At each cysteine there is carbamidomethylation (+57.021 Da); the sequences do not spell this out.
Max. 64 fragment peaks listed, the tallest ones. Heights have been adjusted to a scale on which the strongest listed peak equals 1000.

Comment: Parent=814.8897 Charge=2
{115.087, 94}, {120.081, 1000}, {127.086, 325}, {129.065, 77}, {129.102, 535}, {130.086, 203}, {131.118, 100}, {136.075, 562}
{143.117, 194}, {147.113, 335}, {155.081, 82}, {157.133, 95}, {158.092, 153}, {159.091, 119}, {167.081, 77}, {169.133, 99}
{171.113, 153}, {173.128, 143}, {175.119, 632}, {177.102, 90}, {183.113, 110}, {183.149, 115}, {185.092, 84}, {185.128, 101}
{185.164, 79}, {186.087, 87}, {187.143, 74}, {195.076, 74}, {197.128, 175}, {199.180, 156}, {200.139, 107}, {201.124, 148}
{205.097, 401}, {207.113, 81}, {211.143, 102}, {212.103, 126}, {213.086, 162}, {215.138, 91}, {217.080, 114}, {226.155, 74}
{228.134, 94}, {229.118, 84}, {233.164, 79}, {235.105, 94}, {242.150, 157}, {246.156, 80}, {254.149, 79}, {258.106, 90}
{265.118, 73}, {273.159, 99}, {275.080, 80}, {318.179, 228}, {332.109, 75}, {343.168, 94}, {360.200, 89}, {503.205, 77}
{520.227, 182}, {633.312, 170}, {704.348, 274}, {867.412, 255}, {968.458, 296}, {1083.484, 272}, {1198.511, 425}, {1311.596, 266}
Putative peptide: FGILDDTYALCNAR
Posterior probability: 0.99
Molecular formula: C71H109N19O23S; Calculated mass: 1627.7664 Da; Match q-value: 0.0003; Measured neutral mass: 1627.765 Da
Fragment assignments: 120.081 immonium F, 175.119 y1, 136.075 immonium Y, 1198.511 y10, 205.097 b2, 968.458 y8, 704.348 y6, 1083.484 y9, 1311.596 y11, 867.412 y7, 318.179 b3, 143.117 internal GI-CO, 520.227 y4, 633.312 y5, 158.092 y1-NH3, 171.113 internal GI, 201.124 internal LD-CO, 217.080 internal DT, 185.128 internal AL, 157.133 internal AL-CO, 343.168 y3-NH3, 235.105 internal YA, 177.102 a2, 360.200 y3, 186.087 internal NA, 229.118 internal LD, 207.113 internal YA-CO, 275.080 internal CN, 246.156 y2, 503.205 y4-NH3, 332.109 internal DDT, 265.118 internal TY

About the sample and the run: The protein sample was treated with trypsin for digestion. Fragmentation mode: HCD.